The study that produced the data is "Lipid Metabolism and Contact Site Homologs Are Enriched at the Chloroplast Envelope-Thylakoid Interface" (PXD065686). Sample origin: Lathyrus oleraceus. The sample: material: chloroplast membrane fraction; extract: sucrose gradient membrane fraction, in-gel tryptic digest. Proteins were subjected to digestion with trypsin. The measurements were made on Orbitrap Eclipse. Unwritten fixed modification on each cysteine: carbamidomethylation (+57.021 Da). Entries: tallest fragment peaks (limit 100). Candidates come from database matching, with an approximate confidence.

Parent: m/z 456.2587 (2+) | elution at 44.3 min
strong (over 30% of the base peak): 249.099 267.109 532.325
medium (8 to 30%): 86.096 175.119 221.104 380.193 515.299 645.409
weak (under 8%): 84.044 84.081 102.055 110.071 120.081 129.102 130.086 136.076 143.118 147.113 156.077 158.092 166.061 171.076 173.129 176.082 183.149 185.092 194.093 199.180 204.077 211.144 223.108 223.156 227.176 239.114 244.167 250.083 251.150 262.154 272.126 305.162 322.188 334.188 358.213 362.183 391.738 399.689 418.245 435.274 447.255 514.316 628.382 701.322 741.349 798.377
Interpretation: EHIPLFR, 0.99
Elemental formula: C43H66N12O10 | Bonds covered: 6 of 6 | Precursor neutral mass: 910.503 Da
Interpreted peaks:
immonium E-H2O: 84.044
immonium L/I: 86.096
a1: 102.055
immonium H: 110.071
immonium F: 120.081
y1-NH3: 158.092
y1: 175.119
internal-IP-CO: 183.149
internal-IP: 211.144
internal-HI-CO: 223.156
a2: 239.114
b2-H2O: 249.099
internal-HI: 251.150
b2: 267.109
y2-NH3: 305.162
y2: 322.188
internal-PLF: 358.213
b3-H2O: 362.183
b3: 380.193
y6++: 391.738
y3-NH3: 418.245
y3: 435.274
p-H2O++: 447.255
y4-H2O: 514.316
y4-NH3: 515.299
y4: 532.325
y5-NH3: 628.382
y5: 645.409